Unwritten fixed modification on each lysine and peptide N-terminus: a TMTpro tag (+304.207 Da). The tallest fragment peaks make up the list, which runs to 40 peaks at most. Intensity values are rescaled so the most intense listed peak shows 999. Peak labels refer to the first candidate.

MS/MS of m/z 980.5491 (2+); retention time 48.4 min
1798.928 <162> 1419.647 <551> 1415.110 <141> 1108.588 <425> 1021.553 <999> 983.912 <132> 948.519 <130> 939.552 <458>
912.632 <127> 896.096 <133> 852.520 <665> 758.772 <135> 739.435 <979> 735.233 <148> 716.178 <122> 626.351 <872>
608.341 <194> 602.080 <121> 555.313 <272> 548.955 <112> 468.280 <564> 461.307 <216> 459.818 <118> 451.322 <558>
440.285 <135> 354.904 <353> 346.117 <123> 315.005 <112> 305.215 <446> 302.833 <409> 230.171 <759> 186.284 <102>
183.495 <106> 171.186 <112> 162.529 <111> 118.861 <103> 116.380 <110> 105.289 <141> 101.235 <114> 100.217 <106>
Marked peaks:
- y1, 451.32
- y6, 1021.55
- y7, 1108.59
- b1, 468.28
- b2, 555.31
- b3, 626.35
- b4, 739.44
- b5, 852.52
- b6, 939.55
- b3-H2O, 608.34
- a1, 440.29
- intact tag, 305.22
Peptide: YSALLSPSEQEK [probable, 90%]
Mods: only the fixed ones
Precursor error: +1.3 ppm
Matched intensity: 56%
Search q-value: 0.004
From protein: Arf-GAP with coiled-coil, ANK repeat and PH domain-containing protein 2 (Acap2, Q6ZQK5)
Protein positions: 516-527
Neutral mass: 1959.084 Da

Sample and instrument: Organism: Mus musculus. Experimental condition: run type: fraction series; material: white adipose tissue; fraction: basic pH reverse phase fraction 34. enzyme=trypsin. Spectra were recorded on Q Exactive HF using HCD fragmentation.